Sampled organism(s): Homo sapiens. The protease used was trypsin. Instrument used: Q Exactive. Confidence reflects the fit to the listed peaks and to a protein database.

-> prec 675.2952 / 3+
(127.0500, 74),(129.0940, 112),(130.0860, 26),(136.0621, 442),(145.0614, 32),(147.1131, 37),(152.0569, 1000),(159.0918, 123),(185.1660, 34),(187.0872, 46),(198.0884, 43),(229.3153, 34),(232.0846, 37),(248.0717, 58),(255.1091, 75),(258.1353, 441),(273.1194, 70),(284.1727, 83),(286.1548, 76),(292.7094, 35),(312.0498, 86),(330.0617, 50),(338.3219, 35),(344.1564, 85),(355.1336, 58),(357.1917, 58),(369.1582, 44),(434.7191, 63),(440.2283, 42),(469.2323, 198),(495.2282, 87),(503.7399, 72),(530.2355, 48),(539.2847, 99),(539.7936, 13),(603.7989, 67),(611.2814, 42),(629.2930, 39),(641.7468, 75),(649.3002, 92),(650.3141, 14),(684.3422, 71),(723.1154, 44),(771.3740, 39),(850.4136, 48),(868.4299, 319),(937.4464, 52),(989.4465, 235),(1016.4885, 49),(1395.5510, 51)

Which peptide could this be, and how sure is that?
{"GSQAWVLSC[Carbamidomethyl]S[Phospho]PSSQGQHK": "98%"}

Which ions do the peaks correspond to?
| m/z | ion |
|---|---|
| 147.11 | y1 |
| 284.17 | y2 |
| 684.34 | y6 |
| 771.37 | y7 |
| 868.43 | y8 |
| 434.72 | y8++ |
| 641.75 | y11++ |
| 1395.55 | y12 |
| 145.06 | b2 |
| 273.12 | b3 |
| 344.16 | b4 |
| 530.24 | b5 |
| 629.29 | b6 |
| 989.45 | b9 |
| 130.09 | y1-NH3 |
| 850.41 | y8-H2O |
| 937.45 | y9-H3PO4 |
| 469.23 | y9-H3PO4++ |
| 649.30 | y12-H3PO4++ |
| 127.05 | b2-H2O |
| 255.11 | b3-H2O |
| 357.19 | int(AWV) |
| 159.09 | immonium W |

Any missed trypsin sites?
Missed sites: 0.

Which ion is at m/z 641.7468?
The identity of the m/z 641.7468 peak is y11++: the last 11 residues (SCSPSSQGQHK), charge 2+.

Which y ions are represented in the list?
y1, y2, y6, y7, y8, y11 and y12.

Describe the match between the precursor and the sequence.
The theoretical value, m/z 675.2946, yields a relative error of +0.9 ppm.